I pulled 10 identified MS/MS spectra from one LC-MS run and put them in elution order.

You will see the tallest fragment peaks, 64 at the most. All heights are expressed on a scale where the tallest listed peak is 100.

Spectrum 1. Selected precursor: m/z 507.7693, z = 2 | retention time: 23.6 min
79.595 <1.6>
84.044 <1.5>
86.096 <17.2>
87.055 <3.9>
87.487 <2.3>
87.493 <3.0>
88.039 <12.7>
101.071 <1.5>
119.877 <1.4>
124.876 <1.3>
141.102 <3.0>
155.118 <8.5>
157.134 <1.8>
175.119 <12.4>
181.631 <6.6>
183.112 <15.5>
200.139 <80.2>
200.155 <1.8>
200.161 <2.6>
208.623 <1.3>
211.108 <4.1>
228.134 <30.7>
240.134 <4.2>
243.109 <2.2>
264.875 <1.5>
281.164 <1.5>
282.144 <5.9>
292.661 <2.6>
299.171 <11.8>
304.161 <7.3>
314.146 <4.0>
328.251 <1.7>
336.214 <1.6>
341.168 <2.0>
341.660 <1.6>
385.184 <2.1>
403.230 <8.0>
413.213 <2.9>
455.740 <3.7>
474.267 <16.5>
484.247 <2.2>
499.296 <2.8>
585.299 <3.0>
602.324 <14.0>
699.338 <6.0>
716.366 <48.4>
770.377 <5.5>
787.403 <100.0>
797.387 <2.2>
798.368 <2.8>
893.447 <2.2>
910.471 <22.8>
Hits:
  NLANQAVER [secure, 99%]
Modifications: none
Cleavages seen: 7 of 8
Neutral mass: 1013.524 Da
Termini: one end was not made by the enzyme
Marked peaks:
y1 175.119
y2 304.161
y3 403.230
y4 474.267
y5 602.324
y6 716.366
y7 787.403
b2 228.134
b3 299.171
b4 413.213
y5-NH3 585.299
y5-H2O++ 292.661
y6-NH3 699.338
y7-NH3 770.377
b2-NH3 211.108
b3-H2O 281.164
b3-NH3 282.144
a1 87.055
a2 200.139
internal NQ 243.109
internal ANQ 314.146
internal ANQA 385.184
immonium E-H2O 84.044
immonium L/I 86.096
immonium Q 101.071

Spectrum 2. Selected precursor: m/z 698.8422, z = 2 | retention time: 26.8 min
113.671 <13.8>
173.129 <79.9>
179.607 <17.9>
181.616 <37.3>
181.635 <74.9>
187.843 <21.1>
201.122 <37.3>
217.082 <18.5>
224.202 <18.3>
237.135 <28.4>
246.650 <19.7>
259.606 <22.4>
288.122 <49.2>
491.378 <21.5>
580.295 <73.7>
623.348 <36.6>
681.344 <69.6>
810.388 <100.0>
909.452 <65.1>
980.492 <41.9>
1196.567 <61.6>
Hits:
  SISEAVETPGHNR [secure, 99%]
Modifications: none
Cleavages seen: 6 of 12
Neutral mass: 1395.670 Da
Termini: one end was not made by the enzyme
Marked peaks:
y5 580.295
y6 681.344
y7 810.388
y8 909.452
y9 980.492
y11 1196.567
b2 201.122
a2 173.129
internal SE 217.082
internal SEA 288.122

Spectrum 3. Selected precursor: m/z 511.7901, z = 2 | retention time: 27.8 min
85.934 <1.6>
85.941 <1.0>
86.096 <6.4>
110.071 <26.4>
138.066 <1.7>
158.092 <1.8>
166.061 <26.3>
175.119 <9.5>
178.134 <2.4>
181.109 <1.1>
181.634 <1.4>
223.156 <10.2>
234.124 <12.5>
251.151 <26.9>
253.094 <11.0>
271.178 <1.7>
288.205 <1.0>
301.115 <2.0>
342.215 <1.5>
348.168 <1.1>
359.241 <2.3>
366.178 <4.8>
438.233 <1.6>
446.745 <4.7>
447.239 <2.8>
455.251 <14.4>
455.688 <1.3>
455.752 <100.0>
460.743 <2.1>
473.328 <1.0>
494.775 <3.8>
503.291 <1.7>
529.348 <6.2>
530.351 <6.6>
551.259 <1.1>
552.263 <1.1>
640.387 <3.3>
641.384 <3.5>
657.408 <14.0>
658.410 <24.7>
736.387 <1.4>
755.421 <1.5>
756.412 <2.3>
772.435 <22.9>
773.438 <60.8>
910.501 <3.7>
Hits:
  IHDQGIALR [secure, 99%]
Modifications: none
Cleavages seen: 8 of 8
Species: Arabidopsis thaliana
Neutral mass: 1021.566 Da
Termini: one end was not made by the enzyme
Marked peaks:
y1 175.119
y2 288.205
y3 359.241
y5 529.348
y6 657.408
y7 772.435
y8++ 455.251
b2 251.151
b3 366.178
b5 551.259
y1-NH3 158.092
y2-NH3 271.178
y3-NH3 342.215
y6-NH3 640.387
b3-H2O 348.168
a2 223.156
internal DQG 301.115
immonium L/I 86.096
immonium H 110.071

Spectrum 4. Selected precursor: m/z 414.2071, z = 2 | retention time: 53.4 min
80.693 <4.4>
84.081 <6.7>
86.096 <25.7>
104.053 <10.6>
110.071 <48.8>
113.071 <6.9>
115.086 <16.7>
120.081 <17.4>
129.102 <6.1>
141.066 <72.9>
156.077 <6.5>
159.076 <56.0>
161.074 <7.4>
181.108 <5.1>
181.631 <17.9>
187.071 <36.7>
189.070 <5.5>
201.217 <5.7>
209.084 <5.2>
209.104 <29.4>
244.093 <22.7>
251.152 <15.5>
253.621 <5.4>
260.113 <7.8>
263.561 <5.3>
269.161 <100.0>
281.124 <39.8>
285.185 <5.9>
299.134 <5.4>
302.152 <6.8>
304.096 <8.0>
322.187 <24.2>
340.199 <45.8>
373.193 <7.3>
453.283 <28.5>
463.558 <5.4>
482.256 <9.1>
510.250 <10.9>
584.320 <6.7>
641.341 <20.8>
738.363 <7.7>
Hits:
  ADGMIAHL [secure, 99%]
Modifications: none
Cleavages seen: 5 of 7
Species: Arabidopsis thaliana
Neutral mass: 826.400 Da
Termini: one end was not made by the enzyme
Marked peaks:
y2 269.161
y3 340.199
y4 453.283
y5 584.320
y6 641.341
b2 187.071
b3 244.093
y2-H2O 251.152
y3-H2O 322.187
y7-H2O 738.363
a2 159.076
internal GM-CO 161.074
internal AH-CO 181.108
internal GM 189.070
internal AH 209.104
internal GMI 302.152
internal DGM 304.096
internal GMIA 373.193
immonium L/I 86.096
immonium M 104.053
immonium H 110.071

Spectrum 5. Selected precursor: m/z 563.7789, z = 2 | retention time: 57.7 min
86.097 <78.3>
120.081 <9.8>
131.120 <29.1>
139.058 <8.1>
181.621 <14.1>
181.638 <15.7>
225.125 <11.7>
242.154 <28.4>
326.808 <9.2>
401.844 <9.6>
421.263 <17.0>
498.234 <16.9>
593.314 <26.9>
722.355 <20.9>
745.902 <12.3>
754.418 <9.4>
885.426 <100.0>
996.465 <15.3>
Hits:
  IQYEGDVFR [secure, 99%]
Modifications: none
Cleavages seen: 4 of 8
Species: Arabidopsis thaliana
Neutral mass: 1125.543 Da
Termini: one end was not made by the enzyme
Marked peaks:
y3 421.263
y5 593.314
y6 722.355
y7 885.426
b2 242.154
y8-NH3 996.465
b2-NH3 225.125
immonium L/I 86.097
immonium F 120.081

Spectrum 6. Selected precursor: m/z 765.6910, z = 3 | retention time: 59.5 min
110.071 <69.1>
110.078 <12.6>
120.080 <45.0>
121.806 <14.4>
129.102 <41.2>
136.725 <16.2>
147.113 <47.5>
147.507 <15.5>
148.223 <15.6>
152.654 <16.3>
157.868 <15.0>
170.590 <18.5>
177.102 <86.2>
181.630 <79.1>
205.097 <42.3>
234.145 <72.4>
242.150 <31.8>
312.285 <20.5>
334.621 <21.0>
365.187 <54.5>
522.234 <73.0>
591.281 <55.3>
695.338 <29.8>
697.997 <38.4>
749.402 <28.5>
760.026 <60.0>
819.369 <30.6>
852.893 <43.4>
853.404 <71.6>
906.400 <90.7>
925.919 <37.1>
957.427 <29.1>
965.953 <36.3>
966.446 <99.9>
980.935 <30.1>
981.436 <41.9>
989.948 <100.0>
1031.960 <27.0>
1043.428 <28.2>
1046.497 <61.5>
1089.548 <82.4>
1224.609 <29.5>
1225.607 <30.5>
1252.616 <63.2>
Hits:
  GFIQFRPGGEYHSNNPEMSK [secure, 99%]
Modifications: none
Cleavages seen: 10 of 19
Neutral mass: 2294.051 Da
Termini: one end was not made by the enzyme
Marked peaks:
y1 147.113
y2 234.145
y3 365.187
y5 591.281
y7 819.369
y8 906.400
y9++ 522.234
b2 205.097
b6 749.402
b10 1089.548
b11 1252.616
b12++ 695.338
b15++ 852.893
b17++ 965.953
y1-H2O 129.102
y17-NH3++ 980.935
b17-NH3++ 957.427
a2 177.102
internal IQ 242.150
immonium H 110.071
immonium F 120.080
y17-NH3++ isotope 981.436

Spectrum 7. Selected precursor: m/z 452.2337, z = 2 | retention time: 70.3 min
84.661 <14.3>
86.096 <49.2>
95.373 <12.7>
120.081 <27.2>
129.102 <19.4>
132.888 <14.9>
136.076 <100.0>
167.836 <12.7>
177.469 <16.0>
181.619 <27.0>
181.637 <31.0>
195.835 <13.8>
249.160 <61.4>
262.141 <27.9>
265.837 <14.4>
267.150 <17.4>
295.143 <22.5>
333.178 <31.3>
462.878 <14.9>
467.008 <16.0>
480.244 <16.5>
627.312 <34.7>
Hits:
  YIFFADK [secure, 98%]
Modifications: none
Cleavages seen: 4 of 6
Neutral mass: 902.453 Da
Marked peaks:
y2 262.141
y3 333.178
y4 480.244
y5 627.312
y1-H2O 129.102
a2 249.160
internal FF-CO 267.150
internal FF 295.143
immonium L/I 86.096
immonium F 120.081
immonium Y 136.076

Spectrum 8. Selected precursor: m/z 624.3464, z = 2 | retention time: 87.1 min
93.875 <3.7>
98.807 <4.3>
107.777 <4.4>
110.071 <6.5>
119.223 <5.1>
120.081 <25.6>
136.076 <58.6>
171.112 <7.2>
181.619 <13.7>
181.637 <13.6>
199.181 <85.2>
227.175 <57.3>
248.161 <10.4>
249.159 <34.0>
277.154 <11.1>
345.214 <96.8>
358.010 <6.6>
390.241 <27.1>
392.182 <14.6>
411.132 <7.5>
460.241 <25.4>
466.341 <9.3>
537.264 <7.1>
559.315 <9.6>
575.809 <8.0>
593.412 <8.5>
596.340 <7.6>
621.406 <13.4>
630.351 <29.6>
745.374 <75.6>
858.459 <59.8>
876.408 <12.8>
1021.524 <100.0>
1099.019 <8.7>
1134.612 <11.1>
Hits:
  LLYLDAVDPTK [secure, 99%]
Modifications: none
Cleavages seen: 9 of 10
Neutral mass: 1246.678 Da
Termini: one end was not made by the enzyme
Marked peaks:
y2 248.161
y3 345.214
y4 460.241
y5 559.315
y6 630.351
y7 745.374
y8 858.459
y9 1021.524
y10 1134.612
b2 227.175
b3 390.241
a2 199.181
internal AV 171.112
internal LY-CO 249.159
internal LY 277.154
internal YLD 392.182
immonium Y 136.076

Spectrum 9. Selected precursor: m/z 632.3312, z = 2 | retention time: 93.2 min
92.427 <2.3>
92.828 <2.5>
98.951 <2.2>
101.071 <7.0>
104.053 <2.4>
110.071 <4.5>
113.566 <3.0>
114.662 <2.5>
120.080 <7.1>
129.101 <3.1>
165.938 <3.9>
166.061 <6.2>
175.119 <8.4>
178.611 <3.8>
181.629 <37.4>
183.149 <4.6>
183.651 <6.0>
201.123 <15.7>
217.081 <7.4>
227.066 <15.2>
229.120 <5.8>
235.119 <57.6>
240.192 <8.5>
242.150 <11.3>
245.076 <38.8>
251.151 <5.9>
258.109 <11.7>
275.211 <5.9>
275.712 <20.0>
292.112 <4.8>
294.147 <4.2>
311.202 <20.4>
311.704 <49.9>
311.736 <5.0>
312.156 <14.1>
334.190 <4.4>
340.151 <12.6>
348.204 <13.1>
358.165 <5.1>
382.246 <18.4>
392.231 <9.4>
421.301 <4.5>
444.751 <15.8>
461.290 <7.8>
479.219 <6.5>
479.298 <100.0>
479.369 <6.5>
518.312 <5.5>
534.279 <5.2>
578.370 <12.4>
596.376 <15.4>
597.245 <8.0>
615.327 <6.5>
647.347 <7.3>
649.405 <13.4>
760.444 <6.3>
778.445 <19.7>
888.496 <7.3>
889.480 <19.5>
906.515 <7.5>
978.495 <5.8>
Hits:
  EDIQEAVPHLL [secure, 99%]
Modifications: none
Cleavages seen: 7 of 10
Neutral mass: 1262.648 Da
Termini: one end was not made by the enzyme
Marked peaks:
y3 382.246
y4 479.298
y5 578.370
y6 649.405
y7 778.445
y8 906.515
b2 245.076
b3 358.165
y4-H2O 461.290
y7-H2O 760.444
y8-H2O 888.496
y8-NH3 889.480
y8-H2O++ 444.751
b2-H2O 227.066
b3-H2O 340.151
b5-H2O 597.245
a2 217.081
internal DI-CO 201.123
internal DI 229.120
internal PH 235.119
internal IQ 242.150
internal HL 251.151
internal QE 258.109
internal VPH 334.190
internal PHL 348.204
immonium Q 101.071
immonium H 110.071

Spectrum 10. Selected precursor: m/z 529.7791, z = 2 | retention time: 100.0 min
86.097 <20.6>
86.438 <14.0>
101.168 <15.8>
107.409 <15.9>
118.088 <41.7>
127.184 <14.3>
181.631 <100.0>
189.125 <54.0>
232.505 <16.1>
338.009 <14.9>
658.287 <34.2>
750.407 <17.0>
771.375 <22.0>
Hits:
  WIGGEDIVAV [probable, 85%]
Modifications: none
Cleavages seen: 4 of 9
Neutral mass: 1057.544 Da
Termini: one end was not made by the enzyme
Marked peaks:
y1 118.088
y2 189.125
b6 658.287
b7 771.375
immonium L/I 86.097

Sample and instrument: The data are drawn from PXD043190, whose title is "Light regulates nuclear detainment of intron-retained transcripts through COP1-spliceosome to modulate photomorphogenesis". Taxonomy: Arabidopsis thaliana. Sample details: genotype: DCS1 overexpression (YFP tag); treatment: immunoprecipitation bait DCS1 (YFP tag). Protease: trypsin. For these measurements the instrument was Orbitrap Fusion and fragmentation was done by HCD.